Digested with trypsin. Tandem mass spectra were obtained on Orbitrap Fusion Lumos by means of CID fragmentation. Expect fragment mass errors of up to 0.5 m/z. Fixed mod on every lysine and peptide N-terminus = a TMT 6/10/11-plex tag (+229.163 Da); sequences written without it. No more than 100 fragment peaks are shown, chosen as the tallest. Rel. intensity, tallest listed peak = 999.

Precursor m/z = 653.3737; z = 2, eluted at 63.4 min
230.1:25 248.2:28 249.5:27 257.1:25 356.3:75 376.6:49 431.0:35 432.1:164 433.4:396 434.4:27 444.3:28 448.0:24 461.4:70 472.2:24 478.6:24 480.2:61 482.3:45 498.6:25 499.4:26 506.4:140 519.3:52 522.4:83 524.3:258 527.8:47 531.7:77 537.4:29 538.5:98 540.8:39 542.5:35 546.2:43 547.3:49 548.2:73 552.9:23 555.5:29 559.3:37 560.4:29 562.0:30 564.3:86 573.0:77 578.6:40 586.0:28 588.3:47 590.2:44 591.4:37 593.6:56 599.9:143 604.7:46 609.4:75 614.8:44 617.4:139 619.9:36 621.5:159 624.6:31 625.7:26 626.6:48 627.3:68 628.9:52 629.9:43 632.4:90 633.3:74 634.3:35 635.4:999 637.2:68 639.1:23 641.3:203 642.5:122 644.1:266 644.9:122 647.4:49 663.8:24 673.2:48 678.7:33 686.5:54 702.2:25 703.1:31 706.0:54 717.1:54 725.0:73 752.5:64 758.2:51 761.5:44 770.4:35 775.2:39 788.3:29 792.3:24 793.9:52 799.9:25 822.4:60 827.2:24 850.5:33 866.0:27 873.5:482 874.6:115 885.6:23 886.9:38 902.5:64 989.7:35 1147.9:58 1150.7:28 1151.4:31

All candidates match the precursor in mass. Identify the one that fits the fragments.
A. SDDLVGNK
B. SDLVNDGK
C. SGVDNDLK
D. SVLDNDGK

B - SDLVNDGK.

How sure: 98%
Assignments: 433.4: y(2) | 548.2: y(3) | 761.5: y(5) | 432.1: b(2) | 873.5: b(6) | 434.4: y(2) M+1